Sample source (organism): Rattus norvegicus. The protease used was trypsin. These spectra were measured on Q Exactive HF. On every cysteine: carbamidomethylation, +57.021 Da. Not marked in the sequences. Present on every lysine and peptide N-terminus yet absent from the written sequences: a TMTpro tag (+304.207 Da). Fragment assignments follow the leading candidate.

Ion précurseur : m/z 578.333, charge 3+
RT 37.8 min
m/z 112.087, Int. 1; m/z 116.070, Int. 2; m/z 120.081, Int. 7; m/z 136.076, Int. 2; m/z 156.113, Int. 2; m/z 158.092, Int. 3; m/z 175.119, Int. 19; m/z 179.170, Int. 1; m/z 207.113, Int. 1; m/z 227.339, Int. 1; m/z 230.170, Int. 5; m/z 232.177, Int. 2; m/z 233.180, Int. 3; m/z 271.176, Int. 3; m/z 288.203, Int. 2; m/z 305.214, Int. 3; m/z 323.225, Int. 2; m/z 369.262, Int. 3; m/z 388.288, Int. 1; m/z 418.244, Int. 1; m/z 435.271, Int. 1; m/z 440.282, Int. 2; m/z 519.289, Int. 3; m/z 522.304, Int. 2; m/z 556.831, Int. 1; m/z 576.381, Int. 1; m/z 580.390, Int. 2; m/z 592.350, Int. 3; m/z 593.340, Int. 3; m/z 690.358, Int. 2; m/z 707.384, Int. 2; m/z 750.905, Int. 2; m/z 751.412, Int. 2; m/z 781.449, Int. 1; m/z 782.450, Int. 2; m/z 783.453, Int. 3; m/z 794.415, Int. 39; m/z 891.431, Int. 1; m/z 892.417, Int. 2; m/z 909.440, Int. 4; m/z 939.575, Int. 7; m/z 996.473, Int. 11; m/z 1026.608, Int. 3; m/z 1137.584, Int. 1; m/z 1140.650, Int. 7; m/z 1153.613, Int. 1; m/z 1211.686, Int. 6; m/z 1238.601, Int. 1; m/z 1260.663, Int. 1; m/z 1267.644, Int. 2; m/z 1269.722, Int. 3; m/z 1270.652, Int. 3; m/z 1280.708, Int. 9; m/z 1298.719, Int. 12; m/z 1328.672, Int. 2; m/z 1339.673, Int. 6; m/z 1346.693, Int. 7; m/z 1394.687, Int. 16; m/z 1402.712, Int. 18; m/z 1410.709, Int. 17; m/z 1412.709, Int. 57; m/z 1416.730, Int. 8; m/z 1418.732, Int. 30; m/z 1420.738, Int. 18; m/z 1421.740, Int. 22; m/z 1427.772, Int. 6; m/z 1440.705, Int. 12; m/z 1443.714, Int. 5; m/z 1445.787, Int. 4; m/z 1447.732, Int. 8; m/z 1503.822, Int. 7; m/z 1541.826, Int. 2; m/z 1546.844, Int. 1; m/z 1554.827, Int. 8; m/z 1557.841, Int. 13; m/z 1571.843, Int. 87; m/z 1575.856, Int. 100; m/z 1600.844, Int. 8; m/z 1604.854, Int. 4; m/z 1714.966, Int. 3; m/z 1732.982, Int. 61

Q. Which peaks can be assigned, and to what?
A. 175.12 -> y1, 288.20 -> y2, 435.27 -> y3, 522.30 -> y4, 593.34 -> y5, 707.38 -> y6, 794.42 -> y7, 909.44 -> y8, 996.47 -> y9, 369.26 -> b1^2+, 939.58 -> b3, 1026.61 -> b4, 1140.65 -> b5, 1211.69 -> b6, 1298.72 -> b7, 1445.79 -> b8, 158.09 -> y1-17, 271.18 -> y2-17, 418.24 -> y3-17, 690.36 -> y6-17, 891.43 -> y8-18, 892.42 -> y8-17, 1280.71 -> b7-18, 1427.77 -> b8-18, 1732.98 -> prec, 112.09 -> immonium R-17, 120.08 -> immonium F, 305.21 -> cleaved tag

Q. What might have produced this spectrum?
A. KSDSNASFLR - 0.99

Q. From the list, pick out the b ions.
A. b1, b3, b4, b5, b6, b7 and b8.